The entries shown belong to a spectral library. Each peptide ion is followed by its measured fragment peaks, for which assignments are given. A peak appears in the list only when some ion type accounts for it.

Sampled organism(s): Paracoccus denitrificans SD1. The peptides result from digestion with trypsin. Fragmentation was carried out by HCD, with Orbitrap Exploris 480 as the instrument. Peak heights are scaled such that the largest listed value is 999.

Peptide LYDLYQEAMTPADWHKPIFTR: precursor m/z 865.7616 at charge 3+
201.1229	157	internal DL-CO
229.1182	209	internal DL
249.1594	418	a2
258.1086	49	internal QE
277.1548	229	b2
279.0973	69	internal YD
284.1243	52	internal PAD
292.1286	103	internal YQ
329.1463	76	internal QEA
392.1812	999	b3
477.2711	133	a4
505.2651	121	b4
555.2457	69	internal YDLY
633.3722	531	y5
640.3339	63	a5
668.3281	45	b5
684.3653	438	y11++
734.8856	234	y12++
761.4666	171	y6
791.4013	54	y13-H2O++
800.4059	180	y13++
835.9264	257	y14++
891.4516	89	y15-H2O++
891.9402	66	y15-NH3++
898.5286	151	y7
900.4431	295	y15++
955.4731	73	y16-H2O++
955.9678	222	y16-NH3++
964.4745	204	y16++
1037.4982	66	y17-NH3++
1046.0100	240	y17++
1084.6041	237	y8
1102.5468	57	y18++
1151.5607	50	b19-H2O++
1160.0693	127	y19++
1199.6217	45	y9
1367.7231	441	y11
1468.7571	118	y12
1599.8168	57	y13
Estimated probability: 99%